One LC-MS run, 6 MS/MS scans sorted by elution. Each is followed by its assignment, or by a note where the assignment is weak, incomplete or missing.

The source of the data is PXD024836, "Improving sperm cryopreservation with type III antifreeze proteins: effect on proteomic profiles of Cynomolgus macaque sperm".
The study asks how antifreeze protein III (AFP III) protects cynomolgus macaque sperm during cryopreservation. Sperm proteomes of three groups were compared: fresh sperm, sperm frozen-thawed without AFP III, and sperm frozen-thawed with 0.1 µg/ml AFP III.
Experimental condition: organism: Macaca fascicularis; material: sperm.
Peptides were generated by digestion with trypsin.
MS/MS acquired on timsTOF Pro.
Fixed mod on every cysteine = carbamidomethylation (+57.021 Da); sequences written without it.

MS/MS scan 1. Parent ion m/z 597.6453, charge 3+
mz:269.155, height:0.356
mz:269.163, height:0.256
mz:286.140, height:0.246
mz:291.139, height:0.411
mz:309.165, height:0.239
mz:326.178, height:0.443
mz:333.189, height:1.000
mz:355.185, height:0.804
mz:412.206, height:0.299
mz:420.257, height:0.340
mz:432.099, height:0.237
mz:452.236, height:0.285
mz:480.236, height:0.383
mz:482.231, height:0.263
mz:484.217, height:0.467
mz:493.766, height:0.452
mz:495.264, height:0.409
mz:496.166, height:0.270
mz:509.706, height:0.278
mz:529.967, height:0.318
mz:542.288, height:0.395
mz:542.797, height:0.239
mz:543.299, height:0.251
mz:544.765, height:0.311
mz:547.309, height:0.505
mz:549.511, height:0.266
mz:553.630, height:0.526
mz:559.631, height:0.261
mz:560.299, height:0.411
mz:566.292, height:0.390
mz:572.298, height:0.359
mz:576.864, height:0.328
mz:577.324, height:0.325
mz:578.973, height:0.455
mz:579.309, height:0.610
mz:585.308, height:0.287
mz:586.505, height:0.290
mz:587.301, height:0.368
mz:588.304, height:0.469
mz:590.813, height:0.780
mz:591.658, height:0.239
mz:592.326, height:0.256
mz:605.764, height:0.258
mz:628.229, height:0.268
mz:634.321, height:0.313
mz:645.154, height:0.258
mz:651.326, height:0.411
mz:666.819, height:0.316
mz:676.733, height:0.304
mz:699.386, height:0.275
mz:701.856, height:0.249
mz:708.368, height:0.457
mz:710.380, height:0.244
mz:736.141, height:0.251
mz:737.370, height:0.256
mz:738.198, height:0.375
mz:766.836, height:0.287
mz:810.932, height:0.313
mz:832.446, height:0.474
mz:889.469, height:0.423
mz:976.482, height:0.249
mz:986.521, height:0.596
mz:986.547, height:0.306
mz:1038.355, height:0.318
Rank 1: GGGTVE[-18.0106]KPPPGEGVTLWK
Estimated confidence: 0.30
Could also be: GGGT[-18.0106]VEKPPPGEGVTLWK, probability 0.05
These differ only in where the modification sits.
Annotation (first sequence):
y2 333.189
int. KPPP 420.257
y9++ 493.766
y10++ 542.288
b12++ 544.765
y4 547.309
y16+++ 559.631
y11++ 590.813
y13-NH3++ 701.856
b8 708.368
y13++ 710.380
y7 832.446
y8 889.469
y9 986.521

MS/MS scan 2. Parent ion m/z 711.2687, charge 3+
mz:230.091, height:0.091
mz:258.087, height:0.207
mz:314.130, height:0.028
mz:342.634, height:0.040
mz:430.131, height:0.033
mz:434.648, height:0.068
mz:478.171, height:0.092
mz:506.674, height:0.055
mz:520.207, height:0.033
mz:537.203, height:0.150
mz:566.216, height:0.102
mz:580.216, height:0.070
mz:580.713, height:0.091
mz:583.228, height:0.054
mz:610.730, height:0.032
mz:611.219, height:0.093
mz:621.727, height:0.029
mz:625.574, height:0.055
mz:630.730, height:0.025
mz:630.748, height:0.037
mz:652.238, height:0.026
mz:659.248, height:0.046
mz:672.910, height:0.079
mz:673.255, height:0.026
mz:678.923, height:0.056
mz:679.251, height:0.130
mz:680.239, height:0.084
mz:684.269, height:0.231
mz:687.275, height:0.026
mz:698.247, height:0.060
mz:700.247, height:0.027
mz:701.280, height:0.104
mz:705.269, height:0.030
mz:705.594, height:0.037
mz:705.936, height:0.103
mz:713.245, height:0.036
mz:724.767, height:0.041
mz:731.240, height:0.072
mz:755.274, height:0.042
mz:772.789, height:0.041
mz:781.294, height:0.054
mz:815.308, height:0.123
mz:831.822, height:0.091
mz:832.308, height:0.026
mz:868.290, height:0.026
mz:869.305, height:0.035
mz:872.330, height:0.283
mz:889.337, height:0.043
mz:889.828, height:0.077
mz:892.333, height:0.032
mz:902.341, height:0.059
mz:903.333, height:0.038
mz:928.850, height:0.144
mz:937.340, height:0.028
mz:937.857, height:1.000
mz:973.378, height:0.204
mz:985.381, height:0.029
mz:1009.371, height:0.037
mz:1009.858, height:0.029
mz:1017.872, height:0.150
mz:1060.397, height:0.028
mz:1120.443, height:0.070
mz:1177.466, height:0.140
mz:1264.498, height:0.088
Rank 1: PCPDTCHSGFTGMFCSDR
Estimated confidence: 0.99
Modifications: only the fixed ones; Chemical formula: C86H126N26O30S4; Explained intensity: 76%; Order not fixed by the main ion series: C15-R18
Annotation:
a2 230.091
b2 258.087
int. PDT 314.130
b7++ 434.648
b8++ 478.171
b9++ 506.674
y4 537.203
b10++ 580.216
b10++ isotope 580.713
int. PDTCH 611.219
b11-H2O++ 621.727
y16+++ 625.574
b11++ 630.730
b12++ 659.248
y5 684.269
int. PDTCHS 698.247
y12++ 701.280
prec-H2O+++ 705.269
prec-NH3+++ 705.594
b13++ 724.767
b6 731.240
y13-NH3++ 772.789
y13++ 781.294
y6 815.308
y14++ 831.822
b7 868.290
b15-H2O++ 869.305
y7 872.330
y15++ 889.337
y16-H2O++ 928.850
y16++ 937.857
y8 973.378
y17++ 1017.872
y9 1120.443
y10 1177.466
y11 1264.498

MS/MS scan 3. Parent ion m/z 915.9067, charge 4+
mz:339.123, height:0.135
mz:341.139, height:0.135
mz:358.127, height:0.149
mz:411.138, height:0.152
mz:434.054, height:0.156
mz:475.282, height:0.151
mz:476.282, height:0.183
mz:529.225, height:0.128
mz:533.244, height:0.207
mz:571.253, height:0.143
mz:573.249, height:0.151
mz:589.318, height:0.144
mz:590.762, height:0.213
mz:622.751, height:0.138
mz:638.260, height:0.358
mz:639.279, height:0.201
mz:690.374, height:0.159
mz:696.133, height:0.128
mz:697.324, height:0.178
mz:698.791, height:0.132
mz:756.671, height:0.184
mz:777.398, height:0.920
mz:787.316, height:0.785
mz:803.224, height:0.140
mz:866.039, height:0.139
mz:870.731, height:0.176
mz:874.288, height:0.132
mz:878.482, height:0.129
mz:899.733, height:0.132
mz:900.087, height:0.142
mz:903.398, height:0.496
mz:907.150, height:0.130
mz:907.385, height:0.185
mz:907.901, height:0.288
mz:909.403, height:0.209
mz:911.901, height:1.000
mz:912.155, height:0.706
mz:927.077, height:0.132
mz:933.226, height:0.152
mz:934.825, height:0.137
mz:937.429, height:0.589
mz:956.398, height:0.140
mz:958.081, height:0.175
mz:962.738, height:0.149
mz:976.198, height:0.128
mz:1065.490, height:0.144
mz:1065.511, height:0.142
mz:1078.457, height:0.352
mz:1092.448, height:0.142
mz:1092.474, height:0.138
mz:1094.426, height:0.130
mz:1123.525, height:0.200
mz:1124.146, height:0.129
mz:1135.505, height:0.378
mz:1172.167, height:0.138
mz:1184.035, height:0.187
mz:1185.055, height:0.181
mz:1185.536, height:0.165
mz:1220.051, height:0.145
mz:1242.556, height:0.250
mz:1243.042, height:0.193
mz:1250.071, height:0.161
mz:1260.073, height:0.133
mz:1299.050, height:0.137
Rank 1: CIHSSAMPQN[+0.9840]YQDSLGHEVIVNNQCSTNSLQK
Estimated confidence: 0.35
Could also be: CIHSSAMPQNYQDSLGHEVIVNN[+0.9840]QCSTNSLQK, probability 0.15; CIHSSAMPQNYQ[+0.9840]DSLGHEVIVNNQCSTNSLQK, probability 0.15; CIHSSAMPQNYQDSLGHEVIVN[+0.9840]NQCSTNSLQK, probability 0.10
These differ only in where the modification sits.
Annotation (first sequence):
int. PQN[+0.9840] 341.139
y4 475.282
y9++ 533.244
y5 589.318
b6-H2O 638.260
y6 690.374
y7 777.398
b7 787.316
b23+++ 866.039
y8 937.429
y9 1065.490
b19++ 1078.457
b31+++ 1172.167

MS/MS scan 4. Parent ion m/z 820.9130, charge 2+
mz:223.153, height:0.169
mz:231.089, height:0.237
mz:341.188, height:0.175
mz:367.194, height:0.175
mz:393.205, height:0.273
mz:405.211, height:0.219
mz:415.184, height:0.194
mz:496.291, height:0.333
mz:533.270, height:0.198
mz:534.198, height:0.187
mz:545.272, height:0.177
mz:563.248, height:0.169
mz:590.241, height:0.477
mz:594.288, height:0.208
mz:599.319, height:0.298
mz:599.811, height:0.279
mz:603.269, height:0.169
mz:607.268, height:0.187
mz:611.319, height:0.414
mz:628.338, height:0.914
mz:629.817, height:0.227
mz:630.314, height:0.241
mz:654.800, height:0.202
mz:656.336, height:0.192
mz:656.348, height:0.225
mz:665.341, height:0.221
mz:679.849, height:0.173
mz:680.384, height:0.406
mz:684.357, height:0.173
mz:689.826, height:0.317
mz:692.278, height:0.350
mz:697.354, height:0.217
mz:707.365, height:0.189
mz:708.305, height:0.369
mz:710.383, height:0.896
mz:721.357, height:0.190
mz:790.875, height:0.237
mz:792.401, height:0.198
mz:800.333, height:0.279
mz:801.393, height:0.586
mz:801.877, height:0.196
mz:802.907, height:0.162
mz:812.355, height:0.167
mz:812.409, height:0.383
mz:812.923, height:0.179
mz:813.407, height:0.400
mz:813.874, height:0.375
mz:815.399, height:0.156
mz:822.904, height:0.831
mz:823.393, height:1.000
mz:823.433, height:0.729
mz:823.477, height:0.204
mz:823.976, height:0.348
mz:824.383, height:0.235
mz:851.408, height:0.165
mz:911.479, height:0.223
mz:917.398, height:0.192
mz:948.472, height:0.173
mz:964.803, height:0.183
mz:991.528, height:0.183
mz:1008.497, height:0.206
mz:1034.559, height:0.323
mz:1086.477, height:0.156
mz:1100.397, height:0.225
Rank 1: TEVNYT[-18.0106]QLVDLHAR
Estimated confidence: 0.85
Modifications: dehydration on T6; Chemical formula: C72H113N21O23; Explained intensity: 24%; Order not fixed by the main ion series: T1-V3, T6-Q7, L11-R14
Annotation:
y4 496.291
b5-NH3 590.241
y5-NH3 594.288
y10++ 599.319
b5 607.268
y5 611.319
y11++ 656.348
b12-NH3++ 689.826
y12-NH3++ 697.354
y6 710.383
prec-NH3++ 812.409
y7 823.477
y9 1034.559

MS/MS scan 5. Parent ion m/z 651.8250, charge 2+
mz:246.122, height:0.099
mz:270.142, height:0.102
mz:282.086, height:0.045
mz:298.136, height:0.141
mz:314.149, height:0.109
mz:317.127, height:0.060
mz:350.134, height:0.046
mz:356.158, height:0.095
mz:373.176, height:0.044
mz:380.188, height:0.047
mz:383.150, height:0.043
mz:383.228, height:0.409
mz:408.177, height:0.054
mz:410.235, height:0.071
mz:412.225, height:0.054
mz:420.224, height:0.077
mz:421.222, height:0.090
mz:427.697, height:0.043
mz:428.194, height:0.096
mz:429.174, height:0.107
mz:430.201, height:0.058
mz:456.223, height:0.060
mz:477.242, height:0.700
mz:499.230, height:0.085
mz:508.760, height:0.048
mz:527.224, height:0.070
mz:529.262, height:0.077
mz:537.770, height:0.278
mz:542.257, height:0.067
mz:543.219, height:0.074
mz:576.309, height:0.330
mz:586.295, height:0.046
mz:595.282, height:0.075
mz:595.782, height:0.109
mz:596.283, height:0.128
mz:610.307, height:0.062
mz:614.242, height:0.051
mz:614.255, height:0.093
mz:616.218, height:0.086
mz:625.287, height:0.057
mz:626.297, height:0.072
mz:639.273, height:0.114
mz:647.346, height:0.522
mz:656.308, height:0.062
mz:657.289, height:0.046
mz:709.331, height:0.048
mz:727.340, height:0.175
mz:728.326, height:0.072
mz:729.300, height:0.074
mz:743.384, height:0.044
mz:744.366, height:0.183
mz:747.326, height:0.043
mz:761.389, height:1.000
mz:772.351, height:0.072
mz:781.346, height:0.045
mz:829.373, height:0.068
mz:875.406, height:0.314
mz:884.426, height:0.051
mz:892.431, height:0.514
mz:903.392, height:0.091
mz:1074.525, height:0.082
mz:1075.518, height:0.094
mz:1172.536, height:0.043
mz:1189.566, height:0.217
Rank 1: IDS[-18.0106]LMNAVGCLK
Estimated confidence: 0.80
Could also be: ID[-18.0106]SLMNAVGCLK, probability 0.05
These differ only in where the modification sits.
Annotation (first sequence):
a3 270.142
b3 298.136
int. S[-18.0106]LM 314.149
y3 420.224
int. S[-18.0106]LMN 428.194
int. DS[-18.0106]LM 429.174
y4 477.242
y10-NH3++ 529.262
y10++ 537.770
b5 542.257
y5 576.309
y11++ 595.282
y11++ isotope 595.782
y11++ 2nd isotope 596.283
b6-NH3 639.273
y6 647.346
b6 656.308
b7-H2O 709.331
b7 727.340
y7-NH3 744.366
y7 761.389
y8-NH3 875.406
y8 892.431
y10 1074.525
y11-NH3 1172.536
y11 1189.566

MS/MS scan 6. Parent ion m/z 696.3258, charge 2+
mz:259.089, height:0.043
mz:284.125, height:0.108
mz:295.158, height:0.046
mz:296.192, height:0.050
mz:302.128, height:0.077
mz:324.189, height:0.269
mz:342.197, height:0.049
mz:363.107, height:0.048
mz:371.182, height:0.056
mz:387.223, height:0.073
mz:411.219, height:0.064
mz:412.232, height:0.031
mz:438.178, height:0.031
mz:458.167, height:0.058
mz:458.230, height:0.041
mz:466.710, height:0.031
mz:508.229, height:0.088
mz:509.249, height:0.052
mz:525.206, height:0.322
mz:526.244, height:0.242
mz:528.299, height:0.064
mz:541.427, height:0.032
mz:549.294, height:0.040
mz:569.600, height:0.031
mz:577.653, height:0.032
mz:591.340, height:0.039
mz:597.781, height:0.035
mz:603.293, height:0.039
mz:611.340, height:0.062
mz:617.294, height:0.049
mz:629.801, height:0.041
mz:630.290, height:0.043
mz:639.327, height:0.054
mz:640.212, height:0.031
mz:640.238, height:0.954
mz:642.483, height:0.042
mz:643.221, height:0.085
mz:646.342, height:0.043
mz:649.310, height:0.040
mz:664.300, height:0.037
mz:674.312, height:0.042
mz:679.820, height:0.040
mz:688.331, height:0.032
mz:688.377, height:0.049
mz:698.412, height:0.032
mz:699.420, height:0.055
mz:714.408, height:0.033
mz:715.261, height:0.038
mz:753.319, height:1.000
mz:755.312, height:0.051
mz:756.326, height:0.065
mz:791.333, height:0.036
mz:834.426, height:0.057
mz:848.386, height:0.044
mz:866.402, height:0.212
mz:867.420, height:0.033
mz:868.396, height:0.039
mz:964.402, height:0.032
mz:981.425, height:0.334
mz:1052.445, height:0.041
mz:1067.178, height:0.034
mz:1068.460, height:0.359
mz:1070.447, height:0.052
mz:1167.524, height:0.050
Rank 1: [-18.0106]-EIVSDLIDSCMK
Estimated confidence: 0.75
Annotation:
a3 296.192
b3 324.189
int. DLI 342.197
b4 411.219
y3 438.178
b5-H2O 508.229
y4 525.206
b5 526.244
b6 639.327
y5 640.238
y6 753.319
y7-H2O 848.386
y7 866.402
y8-NH3 964.402
y8 981.425
y9 1068.460
y10 1167.524